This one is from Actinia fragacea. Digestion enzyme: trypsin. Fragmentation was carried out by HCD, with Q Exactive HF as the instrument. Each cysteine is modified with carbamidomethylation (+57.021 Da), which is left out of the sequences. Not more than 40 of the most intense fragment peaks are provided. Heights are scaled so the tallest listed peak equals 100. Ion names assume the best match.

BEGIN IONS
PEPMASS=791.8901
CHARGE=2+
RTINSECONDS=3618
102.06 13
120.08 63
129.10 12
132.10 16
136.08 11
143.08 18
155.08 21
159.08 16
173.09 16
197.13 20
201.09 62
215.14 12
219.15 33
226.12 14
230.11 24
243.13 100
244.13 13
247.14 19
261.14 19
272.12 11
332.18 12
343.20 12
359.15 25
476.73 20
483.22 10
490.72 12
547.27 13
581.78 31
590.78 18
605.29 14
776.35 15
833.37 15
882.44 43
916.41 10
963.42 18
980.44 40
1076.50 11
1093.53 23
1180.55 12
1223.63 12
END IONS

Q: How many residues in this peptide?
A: Peptide length = 15 residues.

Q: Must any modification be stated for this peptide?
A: No.

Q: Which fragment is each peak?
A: 102.06 E immonium, 120.08 F immonium, 132.10 y1, 143.08 int AA, 159.08 int SA, 173.09 int AE-CO, 201.09 int AE, 219.15 a2, 230.11 int SAA, 243.13 y2-H2O, 244.13 int DK, 247.14 b2, 261.14 y2, 272.12 int AAE, 332.18 y3, 343.20 int ISAA, 359.15 int DKD, 490.72 b9++, 547.27 b10++, 581.78 b11-H2O++, 590.78 b11++, 605.29 b5, 776.35 b7, 833.37 b8, 963.42 b9-NH3, 980.44 b9, 1076.50 b10-NH3, 1093.53 b10, 1180.55 b11

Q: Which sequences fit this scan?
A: VFDKDGNGFISAAEL
How sure: high
Lower-ranked matches: none found

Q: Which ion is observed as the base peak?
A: Peak m/z 243.13 -> y2-H2O: the last 2 residues (EL), charge 1+ after loss of water.

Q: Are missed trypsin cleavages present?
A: Cleavage did not occur after K4; the total is 1.

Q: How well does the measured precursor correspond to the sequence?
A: Calculated m/z: 791.8910; error: -1.2 ppm.

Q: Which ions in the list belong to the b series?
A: b2, b5, b7, b8, b9, b10 and b11.